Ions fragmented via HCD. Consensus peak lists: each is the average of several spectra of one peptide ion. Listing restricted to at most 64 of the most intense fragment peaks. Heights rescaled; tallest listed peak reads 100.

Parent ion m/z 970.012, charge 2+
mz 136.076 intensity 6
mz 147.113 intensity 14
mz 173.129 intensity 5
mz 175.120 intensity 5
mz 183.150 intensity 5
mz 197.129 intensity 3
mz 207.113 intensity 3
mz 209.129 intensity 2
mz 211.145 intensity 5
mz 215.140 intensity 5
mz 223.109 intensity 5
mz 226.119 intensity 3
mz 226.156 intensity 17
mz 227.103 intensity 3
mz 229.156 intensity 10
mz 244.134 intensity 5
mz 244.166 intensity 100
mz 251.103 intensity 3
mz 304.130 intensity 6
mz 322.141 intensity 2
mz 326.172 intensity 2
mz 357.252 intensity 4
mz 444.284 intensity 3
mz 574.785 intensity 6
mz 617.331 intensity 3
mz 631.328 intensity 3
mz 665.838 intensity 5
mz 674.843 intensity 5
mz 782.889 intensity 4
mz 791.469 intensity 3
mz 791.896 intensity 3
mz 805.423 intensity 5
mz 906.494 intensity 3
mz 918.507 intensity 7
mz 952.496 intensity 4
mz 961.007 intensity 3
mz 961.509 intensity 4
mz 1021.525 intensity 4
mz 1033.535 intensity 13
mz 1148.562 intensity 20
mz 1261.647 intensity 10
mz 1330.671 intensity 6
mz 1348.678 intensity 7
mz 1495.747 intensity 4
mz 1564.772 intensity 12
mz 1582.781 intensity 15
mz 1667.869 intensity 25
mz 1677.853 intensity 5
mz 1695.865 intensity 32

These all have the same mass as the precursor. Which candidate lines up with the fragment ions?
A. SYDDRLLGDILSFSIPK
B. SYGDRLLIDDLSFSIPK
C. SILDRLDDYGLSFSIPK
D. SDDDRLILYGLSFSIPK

B (SYGDRLLIDDLSFSIPK). For the b and y ions, the match counts are 16 for A, 21 for B, 15 for C and 15 for D.

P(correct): 99%
Matched peaks:
* 147.113 = y1
* 244.166 = y2
* 357.252 = y3
* 444.284 = y4
* 791.469 = y7
* 906.494 = y8
* 1021.525 = y9
* 251.103 = b2
* 805.423 = b7
* 918.507 = b8
* 1033.535 = b9
* 1148.562 = b10
* 574.785 = b10^2
* 1261.647 = b11
* 631.328 = b11^2
* 1348.678 = b12
* 674.843 = b12^2
* 1495.747 = b13
* 1582.781 = b14
* 791.896 = b14^2
* 1695.865 = b15
* 226.156 = y2-18
* 1330.671 = b12-18
* 665.838 = b12-18^2
* 1564.772 = b14-18
* 782.889 = b14-18^2
* 1677.853 = b15-18
* 223.109 = a2
* 1667.869 = a15
* 961.007 = precursor-18^2
* 961.509 = precursor-17^2
* 183.150 = IP-28 internal
* 211.145 = IP internal
* 304.130 = SFS-18 internal
* 322.141 = SFS internal
* 136.076 = imm. Y